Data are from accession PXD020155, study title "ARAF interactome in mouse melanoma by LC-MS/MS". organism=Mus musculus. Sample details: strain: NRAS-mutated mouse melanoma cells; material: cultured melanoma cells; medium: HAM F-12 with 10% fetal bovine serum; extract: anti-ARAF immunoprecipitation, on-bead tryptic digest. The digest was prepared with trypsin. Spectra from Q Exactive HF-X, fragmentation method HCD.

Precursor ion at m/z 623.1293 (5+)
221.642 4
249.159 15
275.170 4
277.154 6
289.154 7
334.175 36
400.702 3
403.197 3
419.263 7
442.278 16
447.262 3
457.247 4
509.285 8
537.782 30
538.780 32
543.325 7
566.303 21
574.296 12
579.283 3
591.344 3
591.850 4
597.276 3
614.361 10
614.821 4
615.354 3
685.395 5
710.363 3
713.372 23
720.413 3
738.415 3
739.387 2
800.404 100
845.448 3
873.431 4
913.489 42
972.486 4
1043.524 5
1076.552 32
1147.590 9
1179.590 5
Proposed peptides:
1) VMSTQRVANTSTQTMGPR(+28.03)PAAAAAAATPAVR, probability 20%
2) VMSTQR(+28.03)VANTSTQTMGPRPAAAAAAATPAVR, probability 10%
Localization is not certain.
Measured neutral mass: 3110.610 Da
Peak annotations (top candidate): y4 = 442.278 | y6 = 614.361 | y5 = 543.325 | y7 = 685.395 | y4²⁺ = 221.642 | y16²⁺ = 738.415 | b11-H2O²⁺ = 579.283